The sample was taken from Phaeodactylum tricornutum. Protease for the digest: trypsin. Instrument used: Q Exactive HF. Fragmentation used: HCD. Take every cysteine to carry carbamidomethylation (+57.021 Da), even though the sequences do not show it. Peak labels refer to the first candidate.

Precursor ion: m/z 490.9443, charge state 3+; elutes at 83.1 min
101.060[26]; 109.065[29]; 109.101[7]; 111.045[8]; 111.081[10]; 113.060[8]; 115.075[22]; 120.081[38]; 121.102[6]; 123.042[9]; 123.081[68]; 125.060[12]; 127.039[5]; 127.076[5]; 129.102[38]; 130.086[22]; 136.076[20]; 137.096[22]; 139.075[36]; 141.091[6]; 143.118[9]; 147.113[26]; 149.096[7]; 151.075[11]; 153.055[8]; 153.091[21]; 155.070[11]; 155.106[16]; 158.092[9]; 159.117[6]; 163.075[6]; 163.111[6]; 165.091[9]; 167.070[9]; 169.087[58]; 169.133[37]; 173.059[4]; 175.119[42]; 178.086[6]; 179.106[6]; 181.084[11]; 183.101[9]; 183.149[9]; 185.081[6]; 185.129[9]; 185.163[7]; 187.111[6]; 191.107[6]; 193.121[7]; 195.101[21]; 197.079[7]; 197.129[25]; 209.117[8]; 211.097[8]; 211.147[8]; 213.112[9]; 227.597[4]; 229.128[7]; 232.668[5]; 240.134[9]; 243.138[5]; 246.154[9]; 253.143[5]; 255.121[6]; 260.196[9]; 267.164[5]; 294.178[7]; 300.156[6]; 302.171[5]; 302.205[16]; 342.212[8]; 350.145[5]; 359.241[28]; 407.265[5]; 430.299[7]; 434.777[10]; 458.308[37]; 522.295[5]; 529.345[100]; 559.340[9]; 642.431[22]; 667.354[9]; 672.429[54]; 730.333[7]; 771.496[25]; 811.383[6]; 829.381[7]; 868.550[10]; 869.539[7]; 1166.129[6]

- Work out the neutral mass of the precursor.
  1469.811 Da, i.e. (m/z − 1.00728) × 3.

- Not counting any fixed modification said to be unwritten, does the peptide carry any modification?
  No, none to report.

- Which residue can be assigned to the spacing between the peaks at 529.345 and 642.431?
  Here the gap is 113.086, a match for leucine or isoleucine (L/I) with its residue mass of 113.084.

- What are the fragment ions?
  y1 175.119, y2 246.154, y3 359.241, y4 458.308, y5 529.345, y6 642.431, b6 730.333, b7 829.381, y1-NH3 158.092, y2-NH3 229.128, y3-NH3 342.212, b2-H2O 240.134, b7-H2O 811.383

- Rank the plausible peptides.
  EKEIDDVIAVLAR, probability 0.98

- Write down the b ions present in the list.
  b6 and b7.

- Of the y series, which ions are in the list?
  y1, y2, y3, y4, y5 and y6.